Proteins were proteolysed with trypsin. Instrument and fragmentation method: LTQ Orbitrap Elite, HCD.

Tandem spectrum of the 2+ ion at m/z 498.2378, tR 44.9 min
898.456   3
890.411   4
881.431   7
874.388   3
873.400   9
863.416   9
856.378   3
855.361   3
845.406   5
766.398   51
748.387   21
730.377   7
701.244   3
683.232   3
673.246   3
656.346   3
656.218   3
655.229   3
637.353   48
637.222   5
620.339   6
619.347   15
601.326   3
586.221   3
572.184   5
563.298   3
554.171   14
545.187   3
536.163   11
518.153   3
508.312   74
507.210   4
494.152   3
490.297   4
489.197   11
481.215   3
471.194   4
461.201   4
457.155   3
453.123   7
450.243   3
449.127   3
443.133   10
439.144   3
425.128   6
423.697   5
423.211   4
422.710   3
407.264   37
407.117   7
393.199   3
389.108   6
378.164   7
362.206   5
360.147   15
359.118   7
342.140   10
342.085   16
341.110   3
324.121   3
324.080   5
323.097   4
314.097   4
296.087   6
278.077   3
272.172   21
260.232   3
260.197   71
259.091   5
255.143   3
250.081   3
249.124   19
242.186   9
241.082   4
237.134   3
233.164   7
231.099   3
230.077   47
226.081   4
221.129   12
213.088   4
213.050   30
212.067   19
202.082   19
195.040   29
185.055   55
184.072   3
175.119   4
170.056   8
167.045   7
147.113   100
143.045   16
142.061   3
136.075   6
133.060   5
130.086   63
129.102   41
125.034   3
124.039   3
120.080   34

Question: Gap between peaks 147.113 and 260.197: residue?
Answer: Observed 113.084, residue mass 113.084, matched to leucine or isoleucine (L/I).

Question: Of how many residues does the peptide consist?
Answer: A total of 8 residues.

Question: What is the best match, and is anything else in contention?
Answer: DNEETFLK (0.99)

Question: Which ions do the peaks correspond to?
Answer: 147.113 -> y1; 508.312 -> y4; 260.197 -> y2; 130.086 -> y1-NH3; 766.398 -> y6; 637.353 -> y5; 230.077 -> b2; 129.102 -> y1-H2O; 407.264 -> y3; 120.080 -> imm F; 213.050 -> b2-NH3; 748.387 -> y6-H2O; 202.082 -> a2; 212.067 -> b2-H2O; 249.124 -> int TF; 619.347 -> y5-H2O; 221.129 -> int TF-CO; 242.186 -> y2-H2O; 863.416 -> y7-NH3; 378.164 -> int ETF; 359.118 -> b3; 259.091 -> int EE; 572.184 -> b5-NH3; 362.206 -> int TFL; 241.082 -> int EE-H2O; 507.210 -> int EETF; 490.297 -> y4-H2O; 213.088 -> int ET-H2O; 231.099 -> int ET; 341.110 -> b3-H2O

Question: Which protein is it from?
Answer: Albumin (ALB, P02768), residues 153 to 160.

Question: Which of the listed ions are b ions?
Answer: b2 and b3.

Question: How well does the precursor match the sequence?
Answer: The calculated value is m/z 498.2376, and the resulting error is +0.3 ppm.